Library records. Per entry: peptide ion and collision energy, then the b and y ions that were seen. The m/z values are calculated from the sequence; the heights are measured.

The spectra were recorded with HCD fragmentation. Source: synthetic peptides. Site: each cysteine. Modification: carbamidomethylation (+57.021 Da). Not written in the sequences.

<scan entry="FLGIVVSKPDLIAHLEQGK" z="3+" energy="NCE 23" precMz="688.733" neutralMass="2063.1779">
<mz>147.113 204.134 261.160 318.181 332.193 356.193 391.711 431.265 461.235 504.795 530.334 574.320 610.835 629.402 711.378 718.399 767.933 782.416 817.467 874.009 902.520 931.033</mz>
<h>10 3 42 35 6 10 7 24 6 11 14 5 8 4 12 37 54 10 99 8 100 8</h>
<annotation>"y1" "y2" "b2" "b3" "y3" "y6^2" "y7^2" "b4" "y4" "y9^2" "b5" "y5" "y11^2" "b6" "y6" "y13^2" "y14^2" "y7" "y15^2" "y16^2" "y17^2" "b17^2"</annotation>
</scan>

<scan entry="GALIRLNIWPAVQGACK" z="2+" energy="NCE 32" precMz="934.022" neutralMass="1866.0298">
<mz>147.113 242.150 307.143 378.181 435.202 511.335 563.261 567.843 662.329 733.366 738.462 745.436 830.419 851.546 1016.498 1037.625 1205.715 1243.625 1304.784 1432.842 1489.864 1560.901</mz>
<h>35 10 51 19 39 11 29 8 22 6 14 11 76 37 23 100 27 7 35 25 8 10</h>
<annotation>"y1" "b3" "y2" "y3" "y4" "b5" "y5" "b10^2" "y6" "y7" "b7" "b14^2" "y8" "b8" "y9" "b9" "b11" "y11" "b12" "b13" "b14" "b15"</annotation>
</scan>

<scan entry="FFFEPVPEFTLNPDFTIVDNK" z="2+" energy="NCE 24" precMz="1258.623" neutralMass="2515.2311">
<mz>261.156 295.144 376.183 442.213 475.251 571.255 588.335 638.333 668.308 689.383 767.376 836.451 875.438 973.499 993.472 1038.020 1048.531 1111.554 1140.540 1162.574 1275.658 1354.672 1376.706 1468.715 1523.774 1749.869 1848.938 1945.991</mz>
<h>12 28 10 20 15 34 4 3 13 5 55 5 49 64 4 12 41 11 4 14 7 5 12 10 8 100 4 28</h>
<annotation>"y2" "b2" "y3" "b3" "y4" "b4" "y5" "y11^2" "b5" "y6" "b6" "y7" "y15^2" "y17^2" "b8" "y18^2" "y9" "y19^2" "b9" "y10" "y11" "b11" "y12" "b12" "y13" "y15" "y16" "y17"</annotation>
</scan>

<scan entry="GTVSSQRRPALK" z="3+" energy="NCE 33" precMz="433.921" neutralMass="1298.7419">
<mz>147.113 159.076 258.145 260.197 478.293 520.783 521.809 571.344 577.325 621.867</mz>
<h>13 11 2 2 7 7 77 100 5 3</h>
<annotation>"y1" "b2" "b3" "y2" "y8^2" "b10^2" "y9^2" "y10^2" "b11^2" "y11^2"</annotation>
</scan>

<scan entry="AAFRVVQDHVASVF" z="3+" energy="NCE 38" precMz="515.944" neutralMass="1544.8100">
<mz>143.081 166.086 265.155 444.240 446.251 512.770 545.319 562.304 597.823 641.339 644.388 772.446 887.473 1024.532</mz>
<h>3 100 1 3 4 93 2 24 14 5 9 14 67 13</h>
<annotation>"b2" "y1" "y2" "b8^2" "b4" "b9^2" "b5" "b10^2" "b11^2" "b12^2" "b6" "b7" "b8" "b9"</annotation>
</scan>

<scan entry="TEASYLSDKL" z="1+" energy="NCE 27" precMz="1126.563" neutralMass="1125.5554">
<mz>231.098 260.197 302.135 375.224 389.167 462.256 552.230 575.340 665.314 738.403 752.346 825.435 867.373 896.472 995.468</mz>
<h>19 22 28 17 31 100 37 69 42 38 18 30 61 70 30</h>
<annotation>"b2" "y2" "b3" "y3" "b4" "y4" "b5" "y5" "b6" "y6" "b7" "y7" "b8" "y8" "b9"</annotation>
</scan>

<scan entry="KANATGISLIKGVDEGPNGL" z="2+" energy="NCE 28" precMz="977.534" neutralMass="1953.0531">
<mz>200.139 303.166 314.182 385.219 400.219 457.241 486.267 543.289 586.283 627.382 656.373 684.896 701.310 743.405 749.417 777.928 826.454 856.489 883.476 911.987 985.495 1097.668 1098.579 1154.689 1211.663 1253.758 1298.695 1368.785 1468.801 1497.827 1554.849 1569.848</mz>
<h>8 5 20 26 90 100 35 16 46 6 75 10 26 25 5 8 12 48 74 38 83 34 40 13 15 28 40 25 14 12 8 5</h>
<annotation>"b2" "y3" "b3" "b4" "y4" "y5" "b5" "b6" "y6" "b13^2" "b7" "b14^2" "y7" "b8" "b15^2" "b16^2" "b17^2" "b9" "b18^2" "b19^2" "y10" "b11" "y11" "b12" "y12" "b13" "y13" "b14" "y15" "b15" "b16" "y16"</annotation>
</scan>

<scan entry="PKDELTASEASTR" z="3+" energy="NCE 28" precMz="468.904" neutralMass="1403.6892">
<mz>175.119 226.155 276.167 282.143 325.659 342.682 361.177 363.199 378.200 411.701 421.716 434.236 470.225 486.238 521.756 563.278 565.272 615.796 650.310 654.326 684.356 721.348 755.393 822.395 842.425 971.468</mz>
<h>6 5 6 2 17 8 4 41 15 4 8 100 7 12 7 53 4 22 80 10 17 29 19 5 7 4</h>
<annotation>"y1" "b2" "y2" "y5^2" "y6^2" "b6^2" "y7^2" "y3" "b7^2" "y8^2" "b8^2" "y4" "b4" "b9^2" "b10^2" "y5" "b11^2" "b12^2" "y6" "y12^2" "b6" "y7" "b7" "y8" "b8" "b9"</annotation>
</scan>

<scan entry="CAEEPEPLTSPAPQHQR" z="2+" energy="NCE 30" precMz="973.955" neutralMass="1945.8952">
<mz>175.119 232.075 303.178 361.118 440.236 490.160 616.331 665.348 716.256 729.378 833.438 920.470 1021.517 1134.601 1231.654 1360.697 1457.750</mz>
<h>19 47 8 89 18 65 57 42 24 37 81 64 48 6 100 6 73</h>
<annotation>"y1" "b2" "y2" "b3" "y3" "b4" "y11^2" "y5" "b6" "y13^2" "y7" "y8" "y9" "y10" "y11" "y12" "y13"</annotation>
</scan>

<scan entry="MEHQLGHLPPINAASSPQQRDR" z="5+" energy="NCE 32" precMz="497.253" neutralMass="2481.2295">
<mz>175.119 261.090 267.144 316.157 348.508 348.844 351.686 398.149 400.212 417.190 443.728 473.732 480.247 487.244 522.258 522.763 526.208 558.281 570.785 574.306 615.303 627.327 639.292 684.348 719.867 833.372 946.456</mz>
<h>18 2 3 3 13 9 2 2 24 18 15 49 2 100 47 75 4 40 12 4 45 13 3 11 3 10 12</h>
<annotation>"y1" "b2" "y6^3" "b8^3" "b9^3" "y9^3" "y5^2" "b3" "y6^2" "b7^2" "y7^2" "b8^2" "b13^3" "y8^2" "b9^2" "y9^2" "b4" "y10^2" "b10^2" "y4" "y11^2" "b11^2" "b5" "b12^2" "b13^2" "b7" "b8"</annotation>
</scan>

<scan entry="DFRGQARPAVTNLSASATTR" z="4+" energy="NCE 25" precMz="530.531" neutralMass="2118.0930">
<mz>175.119 377.214 448.251 500.260 505.267 505.946 535.283 549.794 600.318 606.321 657.339 693.353 713.881 757.397 758.416 792.916</mz>
<h>3 10 12 3 4 3 39 12 13 34 100 32 34 16 4 6</h>
<annotation>"y1" "y3" "y4" "b9^2" "b14^3" "y15^3" "y5" "b10^2" "b11^2" "y6" "b12^2" "y7" "b13^2" "b14^2" "y15^2" "b15^2"</annotation>
</scan>

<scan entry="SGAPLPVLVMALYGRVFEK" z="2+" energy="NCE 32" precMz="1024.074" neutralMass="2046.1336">
<mz>147.113 216.098 313.151 426.235 735.415 763.432 811.460 834.508 898.478 916.529 1011.562 1082.599 1213.640 1312.708 1425.792 1621.913</mz>
<h>18 12 37 23 29 11 54 13 14 14 26 40 59 48 49 100</h>
<annotation>"y1" "b3" "b4" "b5" "y6" "b15^2" "y14^2" "b9" "y7" "y16^2" "y8" "y9" "y10" "y11" "y12" "y14"</annotation>
</scan>

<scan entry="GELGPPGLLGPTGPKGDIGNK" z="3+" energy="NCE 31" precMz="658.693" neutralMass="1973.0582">
<mz>147.113 187.071 261.156 300.155 318.177 357.177 414.732 431.261 443.243 454.230 493.767 542.293 546.288 551.282 570.804 603.310 608.304 627.346 683.888 712.399 721.388 731.405 760.925 772.409 809.452 828.457 828.951 837.962 885.479 894.504 986.527 1083.579 1140.601 1253.685 1366.769 1423.790 1520.843</mz>
<h>6 33 5 8 9 8 2 24 1 2 1 6 1 1 18 6 1 20 9 22 1 1 100 1 81 4 3 43 6 5 2 13 24 8 1 2 6</h>
<annotation>"y1" "b2" "y2" "b3" "y3" "b4" "y8^2" "y4" "y9^2" "b5" "y10^2" "y11^2" "y5" "b6" "y12^2" "y6" "b7" "y13^2" "y14^2" "y15^2" "b8" "y7" "y16^2" "b17^2" "y17^2" "y8" "b18^2" "y18^2" "y9" "y19^2" "y10" "y11" "y12" "y13" "y14" "y15" "y16"</annotation>
</scan>